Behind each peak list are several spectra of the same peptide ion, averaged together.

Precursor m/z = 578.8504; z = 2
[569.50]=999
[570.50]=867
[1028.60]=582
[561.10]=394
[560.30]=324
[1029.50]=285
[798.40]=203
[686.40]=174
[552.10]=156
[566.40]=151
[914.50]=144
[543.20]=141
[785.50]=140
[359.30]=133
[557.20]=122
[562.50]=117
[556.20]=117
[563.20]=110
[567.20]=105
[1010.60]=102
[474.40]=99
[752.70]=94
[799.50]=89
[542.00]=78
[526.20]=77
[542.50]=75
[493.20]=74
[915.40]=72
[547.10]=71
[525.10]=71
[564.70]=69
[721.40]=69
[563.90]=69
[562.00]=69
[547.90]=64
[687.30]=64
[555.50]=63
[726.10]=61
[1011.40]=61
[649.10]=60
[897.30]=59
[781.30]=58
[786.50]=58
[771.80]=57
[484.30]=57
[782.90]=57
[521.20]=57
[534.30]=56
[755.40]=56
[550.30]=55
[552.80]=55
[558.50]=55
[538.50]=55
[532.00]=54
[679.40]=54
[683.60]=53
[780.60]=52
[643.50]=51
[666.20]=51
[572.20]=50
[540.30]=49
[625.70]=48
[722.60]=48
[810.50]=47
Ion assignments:
y(3)	359.30
y(4)	474.40
b(5)-H2O	566.40
parent-H2O 2+	569.50
y(6)	686.40
y(6) 13C	687.30
y(7)	785.50
y(7) 13C	786.50
b(7)	798.40
b(7) 13C	799.50
y(8)	914.50
y(8) 13C	915.40
b(9)	1010.60
b(9) 13C	1011.40
y(9)	1028.60
y(9) 13C	1029.50
Matches:
#1 KNEVLVDVLK | 0.99
Explained intensity: 41%; Taxon: Schizosaccharomyces pombe; Order taken from the database: L5-V6, V8-L9

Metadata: The sample comes from Schizosaccharomyces pombe. Fragmentation: CID. The fragment scans are low resolution (about ±0.5 m/z).